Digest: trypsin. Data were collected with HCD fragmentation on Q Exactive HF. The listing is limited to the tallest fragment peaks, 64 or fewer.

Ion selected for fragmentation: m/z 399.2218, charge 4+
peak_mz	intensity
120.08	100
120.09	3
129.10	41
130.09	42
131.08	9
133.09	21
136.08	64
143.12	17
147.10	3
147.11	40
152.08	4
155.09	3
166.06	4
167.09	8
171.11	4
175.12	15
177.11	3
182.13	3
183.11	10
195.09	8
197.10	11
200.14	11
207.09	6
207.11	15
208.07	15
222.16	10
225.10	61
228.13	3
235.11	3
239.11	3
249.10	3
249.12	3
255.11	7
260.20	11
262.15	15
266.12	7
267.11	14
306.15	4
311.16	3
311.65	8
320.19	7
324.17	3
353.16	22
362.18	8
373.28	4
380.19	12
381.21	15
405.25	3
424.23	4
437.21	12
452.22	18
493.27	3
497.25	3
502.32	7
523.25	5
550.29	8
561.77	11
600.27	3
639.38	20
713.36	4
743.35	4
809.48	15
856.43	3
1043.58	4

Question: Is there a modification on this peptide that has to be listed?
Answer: No, none to report.

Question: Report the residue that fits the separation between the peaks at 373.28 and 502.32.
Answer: The gap amounts to 129.04; the matching residue is glutamate (E) at residue mass 129.04.

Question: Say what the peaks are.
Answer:
mz,ion
147.11,y1
260.20,y2
373.28,y3
502.32,y4
639.38,y5
320.19,y5++
809.48,y7
405.25,y7++
1043.58,y9
324.17,b3
452.22,b4
129.10,y1-H2O
130.09,y1-NH3
306.15,b3-H2O
424.23,a4
353.16,SHQ internal
362.18,LHE-H2O internal
380.19,LHE internal
437.21,GLHE internal
493.27,LHEL internal
136.08,imm Y

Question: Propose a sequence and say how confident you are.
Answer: VSHQVAYGLHELLK, probability 99%

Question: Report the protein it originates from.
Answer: Golgi-specific brefeldin A-resistance guanine nucleotide exchange factor 1 (Gbf1, Q6DFZ1), residues 1238 to 1251.